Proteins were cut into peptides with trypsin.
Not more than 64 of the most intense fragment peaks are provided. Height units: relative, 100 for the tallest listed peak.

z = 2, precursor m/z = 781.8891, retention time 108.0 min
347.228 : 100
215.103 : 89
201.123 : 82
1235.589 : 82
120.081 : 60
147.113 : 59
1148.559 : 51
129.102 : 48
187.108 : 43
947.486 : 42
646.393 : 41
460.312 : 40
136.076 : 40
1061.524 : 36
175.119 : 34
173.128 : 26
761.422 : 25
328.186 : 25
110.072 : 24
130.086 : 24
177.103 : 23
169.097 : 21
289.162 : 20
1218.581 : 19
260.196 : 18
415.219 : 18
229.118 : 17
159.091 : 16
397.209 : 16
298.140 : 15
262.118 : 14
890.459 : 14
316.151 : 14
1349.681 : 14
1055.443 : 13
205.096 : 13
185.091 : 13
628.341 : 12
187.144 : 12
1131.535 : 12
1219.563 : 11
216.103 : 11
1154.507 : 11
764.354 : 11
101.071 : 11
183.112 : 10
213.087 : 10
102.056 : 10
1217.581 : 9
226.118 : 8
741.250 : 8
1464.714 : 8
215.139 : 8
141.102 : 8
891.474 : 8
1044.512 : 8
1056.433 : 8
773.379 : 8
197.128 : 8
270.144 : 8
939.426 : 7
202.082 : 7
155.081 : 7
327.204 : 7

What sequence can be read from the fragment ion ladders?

Precursor: m/z 781.8891; charge: 2+; neutral mass: 1561.764 Da.

Reading the y ions from the C-terminus, with water plus a proton (19.018) as the start:
y1 147.113: +128.095 = K
y2 260.196: +113.083 = L/I
y3 347.228: +87.032 = S
y4 460.312: +113.084 = L/I
y5 646.393: +186.081 = W
y6 761.422: +115.029 = D
y7 890.459: +129.037 = E
y8 947.486: +57.027 = G
y9 1061.524: +114.038 = N
y10 1148.559: +87.035 = S
y11 1235.589: +87.030 = S
Gap from the last y ion to MH+: 327.18 = an unassigned stretch

b ladder from the N-terminus, baseline proton = 1.007:
b2 215.103: +214.096 = a gap that fits D + V (order open)
b3 328.186: +113.083 = L/I
b4 415.219: +87.033 = S

Together the steps give <gap 214.096>LSSNGEDWLSLK, with each open stretch written as its mass. Read L as L or I.

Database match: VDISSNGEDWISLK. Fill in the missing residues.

214.096 Da is VD, whose residues add up to 214.095.
Total: 1561.762 Da calculated, 1561.764 Da from the precursor.

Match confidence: 99%
Fragment ions: y3 (347.228), b2 (215.103), int IS (201.123), y11 (1235.589), y1 (147.113), y10 (1148.559), y1-H2O (129.102), a2 (187.108), y8 (947.486), y5 (646.393), y4 (460.312), y9 (1061.524), int IS-CO (173.128), y6 (761.422), b3 (328.186), y1-NH3 (130.086), y2 (260.196), b4 (415.219), int DI (229.118), immonium W (159.091), b4-H2O (397.209), int DIS-H2O (298.140), y7 (890.459), int DIS (316.151), y10-NH3 (1131.535), int IS-H2O (183.112), immonium E (102.056), y11-H2O (1217.581), precursor-NH3^2 (773.379), int SN (202.082)